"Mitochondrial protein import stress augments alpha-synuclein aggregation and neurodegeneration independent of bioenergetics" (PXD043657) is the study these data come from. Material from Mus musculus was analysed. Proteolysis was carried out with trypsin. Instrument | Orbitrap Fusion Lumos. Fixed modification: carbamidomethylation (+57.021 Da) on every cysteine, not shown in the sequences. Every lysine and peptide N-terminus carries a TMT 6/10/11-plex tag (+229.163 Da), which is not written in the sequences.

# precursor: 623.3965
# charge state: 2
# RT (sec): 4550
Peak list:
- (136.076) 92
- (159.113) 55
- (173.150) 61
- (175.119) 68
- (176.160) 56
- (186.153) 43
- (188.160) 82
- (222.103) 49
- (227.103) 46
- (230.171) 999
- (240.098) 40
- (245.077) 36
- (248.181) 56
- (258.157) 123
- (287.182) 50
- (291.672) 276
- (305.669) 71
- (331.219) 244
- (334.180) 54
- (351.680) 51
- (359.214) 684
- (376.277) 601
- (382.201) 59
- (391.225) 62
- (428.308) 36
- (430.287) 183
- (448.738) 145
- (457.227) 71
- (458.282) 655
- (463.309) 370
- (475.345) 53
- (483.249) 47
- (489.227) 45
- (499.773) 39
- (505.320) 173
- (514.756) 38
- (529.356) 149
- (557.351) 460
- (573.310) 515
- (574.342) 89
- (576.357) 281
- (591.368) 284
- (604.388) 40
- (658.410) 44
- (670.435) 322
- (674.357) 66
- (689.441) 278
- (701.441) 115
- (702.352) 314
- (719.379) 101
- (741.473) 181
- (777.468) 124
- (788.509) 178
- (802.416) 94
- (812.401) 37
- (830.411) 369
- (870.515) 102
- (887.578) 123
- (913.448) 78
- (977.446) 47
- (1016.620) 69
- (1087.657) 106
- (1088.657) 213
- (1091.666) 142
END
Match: EVVLAEK
Confidence in the match: probable, 85%
Elemental formula: C51[13C]8H102N10[15N]2O16 | Mass error: +3.1 ppm | Intensity explained: 52% | Observed mass: 1244.778 Da
Peak labels: tag ion at 230.171 | a1 at 331.219 | b1 at 359.214 | y1 at 376.277 | a2 at 430.287 | b2 at 458.282 | y2 at 505.320 | a3 at 529.356 | b3 at 557.351 | y3 at 576.357 | b4 at 670.435 | y4 at 689.441 | b5 at 741.473 | y5 at 788.509 | b6 at 870.515 | y6 at 887.578